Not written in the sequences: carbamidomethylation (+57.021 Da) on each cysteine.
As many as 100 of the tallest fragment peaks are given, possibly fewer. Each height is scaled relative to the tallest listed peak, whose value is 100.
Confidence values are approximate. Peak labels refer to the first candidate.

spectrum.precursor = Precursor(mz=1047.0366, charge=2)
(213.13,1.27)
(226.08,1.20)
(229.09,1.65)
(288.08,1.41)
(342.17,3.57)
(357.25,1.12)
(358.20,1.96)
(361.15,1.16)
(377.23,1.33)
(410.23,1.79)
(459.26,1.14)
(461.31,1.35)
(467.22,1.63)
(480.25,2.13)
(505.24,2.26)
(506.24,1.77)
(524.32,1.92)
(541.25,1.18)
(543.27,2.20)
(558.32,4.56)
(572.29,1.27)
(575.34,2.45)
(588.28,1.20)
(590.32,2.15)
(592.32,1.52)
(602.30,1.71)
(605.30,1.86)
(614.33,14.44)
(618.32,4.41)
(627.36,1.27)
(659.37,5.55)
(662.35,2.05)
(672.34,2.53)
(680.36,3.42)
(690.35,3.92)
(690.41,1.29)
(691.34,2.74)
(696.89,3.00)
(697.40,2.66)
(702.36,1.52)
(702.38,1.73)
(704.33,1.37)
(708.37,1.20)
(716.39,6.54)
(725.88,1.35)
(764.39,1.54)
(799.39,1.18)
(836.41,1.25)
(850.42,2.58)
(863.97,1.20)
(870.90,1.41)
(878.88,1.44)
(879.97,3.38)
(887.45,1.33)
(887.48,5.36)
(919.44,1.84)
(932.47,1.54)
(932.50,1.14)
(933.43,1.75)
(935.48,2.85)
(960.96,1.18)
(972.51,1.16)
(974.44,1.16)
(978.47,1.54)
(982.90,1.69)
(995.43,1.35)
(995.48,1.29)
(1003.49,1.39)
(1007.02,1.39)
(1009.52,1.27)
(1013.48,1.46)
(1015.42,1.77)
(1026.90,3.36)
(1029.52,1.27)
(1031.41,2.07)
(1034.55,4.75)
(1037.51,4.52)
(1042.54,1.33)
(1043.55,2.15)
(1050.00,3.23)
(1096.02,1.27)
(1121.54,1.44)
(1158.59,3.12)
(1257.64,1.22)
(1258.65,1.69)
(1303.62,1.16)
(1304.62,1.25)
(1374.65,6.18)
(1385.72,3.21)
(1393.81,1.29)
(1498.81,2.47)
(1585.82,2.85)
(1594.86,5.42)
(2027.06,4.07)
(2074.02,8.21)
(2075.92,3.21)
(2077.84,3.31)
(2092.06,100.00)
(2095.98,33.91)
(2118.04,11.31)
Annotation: y3 at 358.20, y4 at 459.26, y5 at 558.32, y6 at 659.37, y8 at 887.48, y11 at 1158.59, y13 at 1385.72, y14 at 1498.81, y15 at 1585.82, y17 2+ at 887.45, b7 at 708.37, b8 at 836.41, b9 at 935.48, b10 at 1034.55, b7-H2O at 690.35, b13-H2O at 1303.62, b13-NH3 at 1304.62, a7 at 680.36
ID: FTASTSIQVVGDDLTVTNPK
Confidence in the match: very likely, 90%
Precursor error: -4.9 ppm
Intensity explained: 14%
Cleavages seen: 12 of 19
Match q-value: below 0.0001
Source protein: phosphopyruvate hydratase (eno1a, A0A8C9X985)
Order not shown by the fragments: F1-A3, S4-T5, G11-D12, D13-L14, N18-K20

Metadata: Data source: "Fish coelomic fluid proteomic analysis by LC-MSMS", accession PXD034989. Digestion was done with trypsin. The mass spectrometer was timsTOF Pro.